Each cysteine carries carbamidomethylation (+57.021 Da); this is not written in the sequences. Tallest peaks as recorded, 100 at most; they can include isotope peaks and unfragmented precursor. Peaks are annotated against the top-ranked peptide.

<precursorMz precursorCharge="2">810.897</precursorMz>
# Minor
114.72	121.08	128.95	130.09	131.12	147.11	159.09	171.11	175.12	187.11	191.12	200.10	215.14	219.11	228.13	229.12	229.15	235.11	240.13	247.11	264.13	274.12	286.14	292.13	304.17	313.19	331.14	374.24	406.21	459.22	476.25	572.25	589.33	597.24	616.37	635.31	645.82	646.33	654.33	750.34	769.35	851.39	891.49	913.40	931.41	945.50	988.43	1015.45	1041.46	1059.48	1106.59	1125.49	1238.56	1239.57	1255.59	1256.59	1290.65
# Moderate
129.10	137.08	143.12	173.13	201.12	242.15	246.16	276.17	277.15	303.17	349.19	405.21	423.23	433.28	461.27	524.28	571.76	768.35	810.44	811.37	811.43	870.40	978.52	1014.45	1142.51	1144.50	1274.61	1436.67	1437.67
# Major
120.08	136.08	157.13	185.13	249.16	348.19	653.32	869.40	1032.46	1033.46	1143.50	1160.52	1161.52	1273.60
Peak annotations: 276.17 is y2 +RT, 423.23 is y3 +F, 524.28 is y4 +T, 653.32 is y5 +E, 768.35 is y6 +D, 869.40 is y7 +T, 1032.46 is y8 +Y, 1160.52 is y9 +Q, 1273.60 is y10 +L, 1436.67 is y11 +Y, 185.13 is b2 +AL, 348.19 is b3 +Y, 461.27 is b4 +L, 589.33 is b5 +Q, 635.31 is y5-H2O, 750.34 is y6-H2O, 851.39 is y7-H2O, 1014.45 is y8-H2O, 1142.51 is y9-H2O, 1143.50 is y9-NH3, 571.76 is y9-H2O++, 572.25 is y9-NH3++, 1255.59 is y10-H2O, 157.13 is a2, 433.28 is a4, 242.15 is int. LQ, 249.16 is int. LY-CO, 264.13 is int. QY-CO, 277.15 is int. LY, 292.13 is int. QY, 304.17 is int. FR, 405.21 is int. YLQ, 120.08 is Imm-F, 136.08 is Imm-Y, 121.08 is Imm-F isotope, 137.08 is Imm-Y isotope, 349.19 is b3 isotope, 406.21 is int. YLQ isotope, 654.33 is y5 isotope, 769.35 is y6 isotope, 870.40 is y7 isotope, 1015.45 is y8-H2O isotope, 1033.46 is y8 isotope, 1144.50 is y9-NH3 isotope, 1161.52 is y9 isotope, 1256.59 is y10-H2O isotope, 1274.61 is y10 isotope, 1437.67 is y11 isotope
Candidate peptides:
* ALYLQYTDETFRT - 99%
Formula: C74H109N17O24 | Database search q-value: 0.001 | Protein match: Ceruloplasmin (CP, P00450) | Position in protein: 70-82 | Taxon: Homo sapiens

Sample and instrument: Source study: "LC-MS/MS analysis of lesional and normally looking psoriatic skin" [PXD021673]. This one is from Homo sapiens. Punch biopsies homogenised in liquid nitrogen, SDC lysis with TCEP/chloroacetamide, trypsin digestion, SDB-RPS StageTip cleanup; nano-LC on C18 column (55 min gradient), Q Exactive Plus DDA with HCD, label-free MaxQuant quantification. Recorded for this sample: material: healthy skin; clinical group: healthy volunteer. The peptides come from proteins digested with trypsin. These are HCD spectra.